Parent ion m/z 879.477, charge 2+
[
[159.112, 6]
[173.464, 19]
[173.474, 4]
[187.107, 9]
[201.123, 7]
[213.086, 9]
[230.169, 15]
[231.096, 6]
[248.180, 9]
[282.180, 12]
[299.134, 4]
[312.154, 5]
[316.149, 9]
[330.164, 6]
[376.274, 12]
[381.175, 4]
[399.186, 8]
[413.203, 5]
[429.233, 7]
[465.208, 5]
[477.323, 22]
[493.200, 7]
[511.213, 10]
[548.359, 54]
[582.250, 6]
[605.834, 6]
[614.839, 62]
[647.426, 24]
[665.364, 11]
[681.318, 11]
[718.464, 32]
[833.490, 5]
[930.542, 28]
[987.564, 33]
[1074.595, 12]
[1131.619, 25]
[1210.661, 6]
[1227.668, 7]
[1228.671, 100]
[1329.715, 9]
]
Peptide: ISVETPGSGPDAVATK[TMT6plex] (secure)
Elemental formula: C73[13C]4H129N18[15N]O27
Calculated mass: 1756.9410 Da
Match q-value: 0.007
Source protein: rRNA 2'-O-methyltransferase fibrillarin (CTHT_0067980, G0SGY2)
Protein positions: 109-124
Protein's organism: Chaetomium thermophilum
Order not fixed by the main ion series: I1-S2, V3-E4
Assignments: 159.112 int. SV-CO; 187.107 int. SV; 201.123 b2; 213.086 int. PD; 230.169 cleaved tag; 231.096 int. ET; 282.180 b3-H2O; 299.134 int. PGSG; 312.154 int. VET-H2O; 316.149 int. SVE; 330.164 int. VET; 376.274 y1; 429.233 b4; 477.323 y2; 511.213 int. PGSGPD; 548.359 y3; 605.834 y11-H2O++; 614.839 y11++; 647.426 y4; 665.364 y12++; 718.464 y5; 833.490 y6; 930.542 y7; 987.564 y8; 1074.595 y9; 1131.619 y10; 1210.661 y11-H2O; 1228.671 y11; 1329.715 y12

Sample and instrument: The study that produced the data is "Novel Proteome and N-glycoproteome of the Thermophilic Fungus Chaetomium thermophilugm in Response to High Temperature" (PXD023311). The sample was prepared from Thermochaetoides thermophila. Digestion was done with trypsin. Run on Q Exactive Plus, fragmented with HCD.